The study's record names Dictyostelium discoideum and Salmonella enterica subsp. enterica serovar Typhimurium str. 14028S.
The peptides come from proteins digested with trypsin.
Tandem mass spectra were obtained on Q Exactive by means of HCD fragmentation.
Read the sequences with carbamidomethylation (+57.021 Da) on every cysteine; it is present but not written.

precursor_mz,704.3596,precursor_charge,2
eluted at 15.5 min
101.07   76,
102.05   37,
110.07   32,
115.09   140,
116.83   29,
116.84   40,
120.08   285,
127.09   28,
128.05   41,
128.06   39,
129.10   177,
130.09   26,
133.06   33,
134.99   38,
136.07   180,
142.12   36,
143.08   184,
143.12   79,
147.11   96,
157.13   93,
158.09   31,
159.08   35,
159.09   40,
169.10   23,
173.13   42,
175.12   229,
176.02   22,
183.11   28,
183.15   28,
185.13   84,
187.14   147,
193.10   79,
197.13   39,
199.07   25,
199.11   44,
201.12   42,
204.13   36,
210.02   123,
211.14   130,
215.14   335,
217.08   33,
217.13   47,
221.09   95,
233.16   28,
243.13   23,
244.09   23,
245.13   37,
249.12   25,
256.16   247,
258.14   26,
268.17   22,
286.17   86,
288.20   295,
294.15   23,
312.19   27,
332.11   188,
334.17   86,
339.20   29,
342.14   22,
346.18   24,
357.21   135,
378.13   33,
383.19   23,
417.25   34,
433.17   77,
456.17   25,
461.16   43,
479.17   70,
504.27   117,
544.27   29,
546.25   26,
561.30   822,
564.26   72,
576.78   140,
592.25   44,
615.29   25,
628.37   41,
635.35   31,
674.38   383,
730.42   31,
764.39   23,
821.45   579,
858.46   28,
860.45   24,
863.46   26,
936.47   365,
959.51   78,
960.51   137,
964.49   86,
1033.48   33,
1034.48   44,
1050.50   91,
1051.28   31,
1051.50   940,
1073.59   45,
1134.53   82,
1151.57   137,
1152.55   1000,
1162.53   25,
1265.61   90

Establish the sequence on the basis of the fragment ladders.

A precursor at m/z 704.3596 with charge 2+ means a neutral mass of 1406.705 Da.

y ladder, starting at 19.018 for water plus a proton, read from the C-terminus:
y1 175.12: +156.10 = R
y2 288.20: +113.08 = L/I
y3 417.25: +129.05 = E
y4 504.27: +87.02 = S
y5 561.30: +57.03 = G
y6 674.38: +113.08 = L/I
y7 821.45: +147.07 = F
y8 936.47: +115.02 = D
y9 1051.50: +115.03 = a gap consistent with D
y10 1152.55: +101.05 = T
Last y ion to whole peptide (MH+): 255.16 = a gap, perhaps R + V

b ions in order from the N-terminus, measured from a proton (1.007):
b2 143.08: +142.07 = a gap consistent with A + A
b3 256.16: +113.08 = L/I
b4 357.21: +101.05 = T

These steps get as far as [142.07 Da]LT[115.03 Da]DFLGSELR, leaving the gaps open. L = Leu or Ile.

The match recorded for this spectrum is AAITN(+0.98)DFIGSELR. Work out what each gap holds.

AA weighs 142.074, for the gap of 142.07.
N(+0.98) weighs 115.027, for the gap of 115.03.
Its calculated mass is 1406.704 Da, and the precursor gives 1406.705.

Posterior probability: 99%
Ions assigned: 102.05 = immonium E, 115.09 = a2, 120.08 = immonium F, 143.08 = b2, 157.13 = internal AI-28, 158.09 = y1-17, 175.12 = y1, 185.13 = internal AI, 187.14 = internal IT-28, 197.13 = internal IT-18, 199.07 = internal TN(+0.98)-18, 215.14 = internal IT, 217.08 = internal TN(+0.98), 243.13 = internal EL, 256.16 = b3, 258.14 = internal IGS, 268.17 = internal AIT-18, 286.17 = internal AIT, 288.20 = y2, 332.11 = internal TN(+0.98)D, 339.20 = b4-18, 357.21 = b4, 378.13 = internal N(+0.98)DF, 417.25 = y3, 479.17 = internal TN(+0.98)DF, 504.27 = y4, 544.27 = y5-17, 561.30 = y5, 576.78 = y10^2, 674.38 = y6, 821.45 = y7, 936.47 = y8, 1034.48 = y9-17, 1051.50 = y9, 1134.53 = y10-18, 1152.55 = y10